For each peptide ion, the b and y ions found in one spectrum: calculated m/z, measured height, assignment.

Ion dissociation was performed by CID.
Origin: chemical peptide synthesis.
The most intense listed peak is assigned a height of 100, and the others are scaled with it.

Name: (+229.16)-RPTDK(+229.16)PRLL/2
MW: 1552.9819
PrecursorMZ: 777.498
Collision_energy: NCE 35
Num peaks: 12
386.271 9 b1
498.340 4 y4
577.358 1 b6^2+
584.372 1 b3
584.866 2 y8^2+
655.409 13 b7^2+
699.399 100 b4
711.951 10 b8^2+
855.598 94 y5
970.625 2 y6
1056.657 4 b5
1168.725 20 y8

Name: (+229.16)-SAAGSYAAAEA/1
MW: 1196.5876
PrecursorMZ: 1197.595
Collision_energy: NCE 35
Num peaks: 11
388.239 4 b2
459.276 10 b3
516.298 7 b4
603.330 21 b5
766.393 40 b6
810.363 1 y9
837.430 73 b7
881.400 1 y10
908.468 93 b8
979.505 78 b9
1108.547 100 b10

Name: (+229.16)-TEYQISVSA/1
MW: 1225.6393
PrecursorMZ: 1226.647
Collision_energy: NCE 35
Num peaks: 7
460.260 38 b2
623.324 27 b3
751.382 100 b4
864.466 88 b5
951.498 58 b6
1050.567 31 b7
1137.599 12 b8